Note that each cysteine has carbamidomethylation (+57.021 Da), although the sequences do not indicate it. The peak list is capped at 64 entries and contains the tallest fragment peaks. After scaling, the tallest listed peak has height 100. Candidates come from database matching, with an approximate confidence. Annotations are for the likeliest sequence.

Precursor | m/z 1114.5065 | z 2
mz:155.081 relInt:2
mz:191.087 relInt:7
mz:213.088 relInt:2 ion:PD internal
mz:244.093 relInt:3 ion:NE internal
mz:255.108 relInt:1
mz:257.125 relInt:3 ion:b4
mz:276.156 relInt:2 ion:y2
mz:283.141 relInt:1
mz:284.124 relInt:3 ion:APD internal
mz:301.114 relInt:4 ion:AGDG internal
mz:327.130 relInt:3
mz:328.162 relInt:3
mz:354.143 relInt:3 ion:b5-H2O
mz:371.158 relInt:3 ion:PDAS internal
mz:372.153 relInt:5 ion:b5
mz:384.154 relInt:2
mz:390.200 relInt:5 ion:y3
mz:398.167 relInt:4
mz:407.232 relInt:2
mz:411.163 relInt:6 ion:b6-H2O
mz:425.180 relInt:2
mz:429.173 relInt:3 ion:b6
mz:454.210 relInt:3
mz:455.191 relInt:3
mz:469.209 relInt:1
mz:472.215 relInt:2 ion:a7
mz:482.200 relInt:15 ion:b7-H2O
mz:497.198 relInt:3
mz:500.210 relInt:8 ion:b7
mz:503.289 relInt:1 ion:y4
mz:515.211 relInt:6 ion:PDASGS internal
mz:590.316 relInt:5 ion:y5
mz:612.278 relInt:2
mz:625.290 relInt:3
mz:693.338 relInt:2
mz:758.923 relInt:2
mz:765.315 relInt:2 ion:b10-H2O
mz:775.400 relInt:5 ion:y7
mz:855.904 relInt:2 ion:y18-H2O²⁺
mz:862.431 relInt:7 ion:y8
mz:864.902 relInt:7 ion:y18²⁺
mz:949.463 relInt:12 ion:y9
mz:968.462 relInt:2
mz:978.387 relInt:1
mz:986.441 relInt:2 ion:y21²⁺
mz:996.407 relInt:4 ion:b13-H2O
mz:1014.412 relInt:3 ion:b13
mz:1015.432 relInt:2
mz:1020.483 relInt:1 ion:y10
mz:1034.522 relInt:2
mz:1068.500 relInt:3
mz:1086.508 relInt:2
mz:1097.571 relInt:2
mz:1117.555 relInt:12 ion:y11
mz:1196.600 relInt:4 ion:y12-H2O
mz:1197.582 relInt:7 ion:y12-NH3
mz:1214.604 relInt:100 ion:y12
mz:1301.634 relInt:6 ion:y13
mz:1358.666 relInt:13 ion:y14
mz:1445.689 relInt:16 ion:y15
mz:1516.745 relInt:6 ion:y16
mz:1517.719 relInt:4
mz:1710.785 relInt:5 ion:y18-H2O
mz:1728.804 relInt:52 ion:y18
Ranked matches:
1. GAAGDGAPDASGSPPASSGQSLNEK [99%]
Share of listed intensity explained: 84%
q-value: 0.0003
Protein: Acid-resistance membrane protein (SRIMR7_05870, A0ABY3YUP7)

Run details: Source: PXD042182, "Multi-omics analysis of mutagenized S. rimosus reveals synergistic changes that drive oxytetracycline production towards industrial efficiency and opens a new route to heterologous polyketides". This one is from Streptomyces rimosus subsp. rimosus. The sample: material: cells. Protein cleavage by trypsin. Instrument: Q Exactive HF. Charge deconvolution was applied to those fragments whose charge was readable.